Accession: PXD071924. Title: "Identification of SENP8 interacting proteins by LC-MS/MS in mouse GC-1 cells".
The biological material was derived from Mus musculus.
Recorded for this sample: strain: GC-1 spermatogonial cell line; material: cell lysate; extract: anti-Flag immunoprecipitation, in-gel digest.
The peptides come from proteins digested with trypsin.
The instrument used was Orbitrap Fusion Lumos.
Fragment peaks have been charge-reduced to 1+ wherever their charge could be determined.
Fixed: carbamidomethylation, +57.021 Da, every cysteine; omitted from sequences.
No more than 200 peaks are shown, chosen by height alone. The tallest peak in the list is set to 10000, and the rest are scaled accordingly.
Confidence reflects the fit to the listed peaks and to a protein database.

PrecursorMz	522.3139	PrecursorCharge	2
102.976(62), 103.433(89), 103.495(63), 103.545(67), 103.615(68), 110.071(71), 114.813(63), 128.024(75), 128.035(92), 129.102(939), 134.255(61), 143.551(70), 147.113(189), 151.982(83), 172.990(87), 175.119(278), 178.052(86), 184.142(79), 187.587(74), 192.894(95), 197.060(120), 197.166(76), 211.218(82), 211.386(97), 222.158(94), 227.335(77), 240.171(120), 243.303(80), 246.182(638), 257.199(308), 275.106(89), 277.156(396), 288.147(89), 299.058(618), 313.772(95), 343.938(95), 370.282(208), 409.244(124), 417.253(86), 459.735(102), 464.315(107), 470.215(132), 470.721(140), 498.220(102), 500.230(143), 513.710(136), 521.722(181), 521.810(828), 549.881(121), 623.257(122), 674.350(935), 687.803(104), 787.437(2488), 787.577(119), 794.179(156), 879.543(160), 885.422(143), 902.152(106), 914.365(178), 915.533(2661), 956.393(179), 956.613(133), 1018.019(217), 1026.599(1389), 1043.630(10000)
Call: KKIEELQR
How sure: high
Runners-up: none found
Molecular formula: C45H82N14O14
Calculated mass: 1042.6135 Da
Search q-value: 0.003
From protein: Pre-mRNA-splicing factor CWC25 homolog (Cwc25, Q9DBF7)
Protein's organism: Mus musculus
Neutral mass: 1042.613 Da
Ion assignments: [(1043.63, "precursor"), (915.53, "y7"), (787.44, "y6"), (674.35, "y5"), (257.20, "b2"), (175.12, "y1"), (370.28, "b3"), (240.17, "b2-NH3")]